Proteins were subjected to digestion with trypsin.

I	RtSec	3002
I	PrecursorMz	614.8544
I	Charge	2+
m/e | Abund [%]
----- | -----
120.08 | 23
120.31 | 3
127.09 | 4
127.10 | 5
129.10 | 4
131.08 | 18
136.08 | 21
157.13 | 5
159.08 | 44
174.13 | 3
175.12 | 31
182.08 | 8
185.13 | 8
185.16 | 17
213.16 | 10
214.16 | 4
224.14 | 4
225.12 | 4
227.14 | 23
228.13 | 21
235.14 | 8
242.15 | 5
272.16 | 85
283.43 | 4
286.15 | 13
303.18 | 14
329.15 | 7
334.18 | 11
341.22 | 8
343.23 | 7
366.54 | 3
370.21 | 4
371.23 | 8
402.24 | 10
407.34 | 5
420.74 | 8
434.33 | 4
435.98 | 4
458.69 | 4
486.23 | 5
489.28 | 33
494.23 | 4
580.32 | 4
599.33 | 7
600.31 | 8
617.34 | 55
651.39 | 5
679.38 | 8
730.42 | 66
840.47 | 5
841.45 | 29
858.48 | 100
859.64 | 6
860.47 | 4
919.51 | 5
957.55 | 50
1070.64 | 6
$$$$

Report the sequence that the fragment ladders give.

The precursor at m/z 614.8544 with charge 2+ has a neutral mass of 1227.694 Da.

y-ion ladder, read starting at the C-terminus, from H2O plus a proton (19.018):
y1 175.12: +156.10 = R
y2 303.18: +128.06 = Q
y3 402.24: +99.06 = V
y4 489.28: +87.04 = S
y5 617.34: +128.06 = Q
y6 730.42: +113.08 = L/I
y7 858.48: +128.06 = Q
y8 957.55: +99.07 = V
Last y -> MH+ (whole peptide): 271.15 = an unresolved gap

We read the b series from the N-terminus, starting from a proton (1.007):
b2 159.08: +158.07 = a gap, perhaps A + S, or G + T
b3 272.16: +113.08 = L/I
b4 371.23: +99.07 = V

That gives <gap 158.07>LVQLQSVQR; these steps do not settle the rest. I and L are not distinguished.

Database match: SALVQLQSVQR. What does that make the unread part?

SA accounts for the 158.07 gap (calc. 158.069).
The whole peptide comes to 1227.694 Da, against 1227.694 measured.

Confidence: 0.99
Annotation:
131.08,a2
157.13,AL-CO internal
159.08,b2
175.12,y1
185.13,AL internal
185.16,LV-CO internal
213.16,LV internal
228.13,VQ internal
242.15,QL internal
272.16,b3
286.15,y2-NH3
303.18,y2
341.22,LVQ internal
343.23,a4
370.21,QLQ internal
371.23,b4
402.24,y3
420.74,y7-H2O++
489.28,y4
599.33,y5-H2O
600.31,y5-NH3
617.34,y5
730.42,y6
840.47,y7-H2O
841.45,y7-NH3
858.48,y7
957.55,y8